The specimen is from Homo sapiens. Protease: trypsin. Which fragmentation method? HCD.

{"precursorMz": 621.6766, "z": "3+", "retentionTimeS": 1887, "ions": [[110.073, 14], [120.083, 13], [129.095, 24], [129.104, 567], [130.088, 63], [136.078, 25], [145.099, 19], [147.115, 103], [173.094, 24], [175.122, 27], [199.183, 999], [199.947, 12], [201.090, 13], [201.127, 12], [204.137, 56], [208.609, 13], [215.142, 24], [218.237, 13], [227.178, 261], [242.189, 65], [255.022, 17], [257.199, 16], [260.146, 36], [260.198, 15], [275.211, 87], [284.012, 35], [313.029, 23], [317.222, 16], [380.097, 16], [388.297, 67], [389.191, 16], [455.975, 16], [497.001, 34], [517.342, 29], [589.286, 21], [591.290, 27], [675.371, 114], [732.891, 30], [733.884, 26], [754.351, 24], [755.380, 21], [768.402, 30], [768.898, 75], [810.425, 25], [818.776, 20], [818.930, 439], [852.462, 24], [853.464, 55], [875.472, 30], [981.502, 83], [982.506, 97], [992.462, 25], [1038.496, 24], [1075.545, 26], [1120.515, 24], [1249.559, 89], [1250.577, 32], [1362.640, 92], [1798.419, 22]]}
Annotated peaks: 129.104 [y1-H2O] | 130.088 [y1-NH3] | 136.078 [immonium Y] | 145.099 [internal TA-CO] | 147.115 [y1] | 173.094 [internal TA] | 199.183 [a2] | 215.142 [internal IT] | 227.178 [b2] | 242.189 [internal LK] | 257.199 [y2-H2O] | 275.211 [y2] | 388.297 [y3] | 517.342 [y4] | 675.371 [y10²⁺] | 732.891 [y11²⁺] | 768.402 [y12²⁺] | 818.930 [y13²⁺] | 875.472 [y14²⁺]
Best match: LITADQREYQQELKK (prob. 99%)
Chemical formula: C81H135N23O27
Error: +9.8 ppm
Intensity explained: 70%
Protein match: Dedicator of cytokinesis protein 8 (DOCK8, Q8NF50)
Measured neutral mass: 1862.008 Da